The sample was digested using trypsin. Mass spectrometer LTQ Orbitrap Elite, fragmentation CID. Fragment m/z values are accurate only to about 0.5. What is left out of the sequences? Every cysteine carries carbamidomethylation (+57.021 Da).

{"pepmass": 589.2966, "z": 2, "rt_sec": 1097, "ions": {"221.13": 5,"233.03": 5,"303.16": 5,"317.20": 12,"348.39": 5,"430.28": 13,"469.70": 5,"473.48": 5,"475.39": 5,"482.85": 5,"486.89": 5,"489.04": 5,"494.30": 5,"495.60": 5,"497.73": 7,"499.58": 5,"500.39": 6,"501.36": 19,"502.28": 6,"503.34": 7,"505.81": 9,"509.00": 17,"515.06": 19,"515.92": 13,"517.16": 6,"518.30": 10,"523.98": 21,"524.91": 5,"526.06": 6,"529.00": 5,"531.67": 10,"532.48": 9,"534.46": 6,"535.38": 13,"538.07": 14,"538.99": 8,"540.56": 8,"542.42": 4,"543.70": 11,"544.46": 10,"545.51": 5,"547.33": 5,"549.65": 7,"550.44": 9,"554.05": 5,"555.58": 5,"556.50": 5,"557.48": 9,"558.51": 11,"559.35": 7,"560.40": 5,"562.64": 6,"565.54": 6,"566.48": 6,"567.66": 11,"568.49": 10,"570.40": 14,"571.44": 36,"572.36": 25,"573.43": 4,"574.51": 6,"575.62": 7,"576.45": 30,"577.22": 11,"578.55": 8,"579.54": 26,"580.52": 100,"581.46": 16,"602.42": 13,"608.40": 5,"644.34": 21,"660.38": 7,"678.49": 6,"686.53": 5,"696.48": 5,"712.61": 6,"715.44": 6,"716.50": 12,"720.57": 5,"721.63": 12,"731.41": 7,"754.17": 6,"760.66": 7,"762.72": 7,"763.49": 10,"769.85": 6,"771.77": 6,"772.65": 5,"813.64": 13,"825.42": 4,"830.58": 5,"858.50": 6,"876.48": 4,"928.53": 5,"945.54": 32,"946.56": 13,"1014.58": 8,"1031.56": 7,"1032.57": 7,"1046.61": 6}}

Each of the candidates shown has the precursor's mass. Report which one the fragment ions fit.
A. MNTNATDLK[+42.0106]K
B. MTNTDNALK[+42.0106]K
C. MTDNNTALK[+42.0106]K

Best fit: C

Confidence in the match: very strong, 98%
Interpreted peaks: parent-H2O++ at 580.52; y8 at 945.54; y9++ at 523.98; y4 at 501.36; y8 iso1 at 946.56; y3 at 430.28; y5 at 602.42; y2 at 317.20; y6 at 716.50; b9-NH3 at 1014.58; b9 at 1031.56; y9 at 1046.61; y4 iso1 at 502.28; y8-NH3 at 928.53; b2 at 233.03; y7 at 830.58